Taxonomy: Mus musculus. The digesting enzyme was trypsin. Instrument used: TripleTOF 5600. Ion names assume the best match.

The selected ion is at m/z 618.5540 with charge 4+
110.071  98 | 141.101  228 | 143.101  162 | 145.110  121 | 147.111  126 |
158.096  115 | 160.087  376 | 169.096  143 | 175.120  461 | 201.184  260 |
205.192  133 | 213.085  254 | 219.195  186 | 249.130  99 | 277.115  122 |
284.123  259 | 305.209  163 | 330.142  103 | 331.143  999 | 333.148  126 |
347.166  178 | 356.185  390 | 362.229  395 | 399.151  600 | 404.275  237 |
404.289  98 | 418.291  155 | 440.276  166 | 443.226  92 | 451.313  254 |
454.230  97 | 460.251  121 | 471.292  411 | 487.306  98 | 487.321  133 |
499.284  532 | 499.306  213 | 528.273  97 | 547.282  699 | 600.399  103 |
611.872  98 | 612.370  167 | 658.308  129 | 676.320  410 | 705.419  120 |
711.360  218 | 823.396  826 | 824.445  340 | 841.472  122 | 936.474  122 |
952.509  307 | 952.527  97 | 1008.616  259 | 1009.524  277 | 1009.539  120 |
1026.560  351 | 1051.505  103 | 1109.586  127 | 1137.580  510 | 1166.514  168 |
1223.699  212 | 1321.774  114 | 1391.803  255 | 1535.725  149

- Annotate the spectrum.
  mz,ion
823.396,y7
547.282,y5
499.284,b2
1137.580,b8
175.120,y1
471.292,a2
676.320,y6
362.229,b1
356.185,b4++
824.445,b5
952.509,b6
284.123,internal PAD
213.085,internal PD
141.101,internal PA-CO
711.360,b4
347.166,y3
1166.514,y10
305.209,whole tag
1535.725,b12
169.096,internal PA
658.308,y6-H2O
1109.586,a8
277.115,internal FE
936.474,y8
460.251,y4
1009.539,b7
330.142,y3-NH3
1051.505,y9
110.071,H immonium
454.230,internal PDLQ
443.226,y4-NH3

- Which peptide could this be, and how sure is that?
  {"[+304.2054]-GHPDLQGQPADDIFESIGDR": "high"}

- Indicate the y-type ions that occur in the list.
  y1, y3, y4, y5, y6, y7, y8, y9 and y10.

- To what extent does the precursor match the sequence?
  With a calculated m/z of 618.5581, the error comes to -6.6 ppm.

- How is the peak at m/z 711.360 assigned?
  mz=711.360; ion=b4; description=the first 4 residues (GHPD), charge 1+